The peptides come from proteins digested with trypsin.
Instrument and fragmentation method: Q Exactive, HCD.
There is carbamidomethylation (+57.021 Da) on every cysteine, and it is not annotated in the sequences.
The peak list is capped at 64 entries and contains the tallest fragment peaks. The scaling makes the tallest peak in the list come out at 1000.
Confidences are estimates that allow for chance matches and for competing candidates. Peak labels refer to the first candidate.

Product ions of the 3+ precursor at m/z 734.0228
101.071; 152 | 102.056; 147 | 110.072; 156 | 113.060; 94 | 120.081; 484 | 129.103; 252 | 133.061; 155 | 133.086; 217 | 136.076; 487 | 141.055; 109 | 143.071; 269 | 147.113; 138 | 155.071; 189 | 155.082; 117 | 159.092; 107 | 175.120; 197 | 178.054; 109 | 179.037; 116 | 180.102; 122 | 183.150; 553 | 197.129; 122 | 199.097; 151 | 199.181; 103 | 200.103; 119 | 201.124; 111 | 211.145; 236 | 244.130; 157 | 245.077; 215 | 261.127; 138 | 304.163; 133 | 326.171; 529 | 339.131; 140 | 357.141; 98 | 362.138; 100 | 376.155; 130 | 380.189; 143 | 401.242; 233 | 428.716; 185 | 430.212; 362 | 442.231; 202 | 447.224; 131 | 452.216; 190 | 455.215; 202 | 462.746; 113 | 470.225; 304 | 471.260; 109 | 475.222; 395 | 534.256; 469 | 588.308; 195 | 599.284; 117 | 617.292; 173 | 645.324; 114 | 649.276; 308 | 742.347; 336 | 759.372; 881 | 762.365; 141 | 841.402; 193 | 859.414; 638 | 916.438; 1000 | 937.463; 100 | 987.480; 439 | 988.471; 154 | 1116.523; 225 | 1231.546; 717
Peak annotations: 175.120 y1 | 304.163 y2 | 534.256 y4 | 649.276 y5 | 762.365 y6 | 859.414 y7 | 430.212 y7++ | 916.438 y8 | 987.480 y9 | 1116.523 y10 | 1231.546 y11 | 261.127 b2 | 376.155 b3 | 475.222 b4 | 588.308 b5 | 645.324 b6 | 759.372 b7 | 841.402 y7-H2O | 197.129 b2-CH4SO | 742.347 b7-NH3 | 155.082 int GP | 183.150 int PI-CO | 211.145 int PI | 245.077 int DE | 326.171 int PID | 362.138 int M(+15.99)DV | 455.215 int PIDE | 102.056 immonium E
Top candidate: IM(+15.99)DVLGNPIDEAGPIDTEER [99%]
Modifications: oxidation on M2; Chemical formula: C92H150N24O36S; Error: +4.6 ppm; Matched intensity: 60%; Bond coverage: 16 of 19; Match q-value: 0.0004